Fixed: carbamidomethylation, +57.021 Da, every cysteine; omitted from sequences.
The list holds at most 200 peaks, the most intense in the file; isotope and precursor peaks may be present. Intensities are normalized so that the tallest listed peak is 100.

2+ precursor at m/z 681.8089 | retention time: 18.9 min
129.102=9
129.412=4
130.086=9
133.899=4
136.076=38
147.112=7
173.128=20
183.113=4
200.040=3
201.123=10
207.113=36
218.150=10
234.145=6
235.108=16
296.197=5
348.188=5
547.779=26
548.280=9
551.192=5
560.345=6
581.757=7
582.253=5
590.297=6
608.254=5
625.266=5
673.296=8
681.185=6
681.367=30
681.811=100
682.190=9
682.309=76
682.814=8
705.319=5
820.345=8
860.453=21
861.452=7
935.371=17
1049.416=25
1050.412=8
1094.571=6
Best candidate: ISINDDDNQNSK
Chance of being right: 99%
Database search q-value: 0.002; Protein match: RCR-type E3 ubiquitin transferase (DDB_G0284853, Q54P29); Residues: 2854-2865
Interpreted peaks: y1 147.112; y2 234.145; y3 348.188; y5 590.297; y6 705.319; y7 820.345; y8 935.371; y9 1049.416; y10(2+) 581.757; y11(2+) 625.266; b2 201.123; y1-18 129.102; y1-17 130.086; b2-18 183.113; b3-18 296.197; a2 173.128; parent-17(2+) 673.296; parent(2+) 681.811; parent(2+) 13C 682.309; parent(2+) 13C2 682.814; y9 13C 1050.412

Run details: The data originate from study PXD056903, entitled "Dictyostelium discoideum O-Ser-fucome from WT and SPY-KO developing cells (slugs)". The analysed material came from Dictyostelium discoideum. Sample conditions: strain: AX3; genotype: wild type; treatment: immunoprecipitation with anti-O-Ser-fucose antibody; extract: anti-FOS immunoprecipitate. Proteolysis was carried out with trypsin. Instrument = Q Exactive Plus; fragmentation = HCD.